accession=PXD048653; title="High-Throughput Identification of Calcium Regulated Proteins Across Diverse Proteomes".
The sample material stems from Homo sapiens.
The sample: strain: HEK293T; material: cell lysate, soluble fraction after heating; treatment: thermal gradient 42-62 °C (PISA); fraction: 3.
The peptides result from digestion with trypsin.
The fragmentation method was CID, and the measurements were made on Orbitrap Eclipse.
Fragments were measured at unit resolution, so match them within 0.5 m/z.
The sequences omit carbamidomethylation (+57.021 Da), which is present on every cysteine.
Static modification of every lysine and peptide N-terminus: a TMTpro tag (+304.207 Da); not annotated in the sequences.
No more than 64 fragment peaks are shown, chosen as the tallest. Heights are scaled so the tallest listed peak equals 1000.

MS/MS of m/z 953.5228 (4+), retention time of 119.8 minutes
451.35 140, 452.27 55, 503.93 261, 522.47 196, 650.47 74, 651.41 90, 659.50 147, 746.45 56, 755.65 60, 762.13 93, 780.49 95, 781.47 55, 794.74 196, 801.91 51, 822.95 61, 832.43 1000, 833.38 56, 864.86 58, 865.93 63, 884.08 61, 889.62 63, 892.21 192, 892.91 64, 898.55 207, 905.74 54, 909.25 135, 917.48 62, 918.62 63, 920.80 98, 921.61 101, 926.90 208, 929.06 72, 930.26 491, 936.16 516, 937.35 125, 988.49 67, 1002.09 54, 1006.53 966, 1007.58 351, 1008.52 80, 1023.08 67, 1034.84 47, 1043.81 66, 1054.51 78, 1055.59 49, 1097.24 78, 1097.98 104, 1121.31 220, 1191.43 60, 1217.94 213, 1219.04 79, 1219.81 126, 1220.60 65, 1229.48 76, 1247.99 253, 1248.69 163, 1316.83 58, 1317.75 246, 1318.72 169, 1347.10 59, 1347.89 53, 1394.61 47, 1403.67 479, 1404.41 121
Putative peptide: RVATPVDWKDGDSVM(ox)VLPTIPEEEAK [99%]
Precursor mass error: -1.9 ppm; Explained intensity: 58%; Backbone bonds with an ion: 7 of 25; Source protein: Peroxiredoxin-6 (PRDX6, P30041); Organism: Homo sapiens; Measured neutral mass: 3810.062 Da
Explained peaks:
mz,ion
451.35,y1
452.27,y1 M+1
503.93,y6²⁺
522.47,y2 or b7²⁺
651.41,y3
659.50,y9²⁺
780.49,y4
781.47,y4 M+1
794.74,b16³⁺
832.43,b17³⁺
898.55,b19³⁺
936.16,b20³⁺
1006.53,y6
1007.58,y6 M+1
1121.31,b25³⁺
1247.99,b17²⁺
1317.75,y9
1318.72,y9 M+1
1403.67,b20²⁺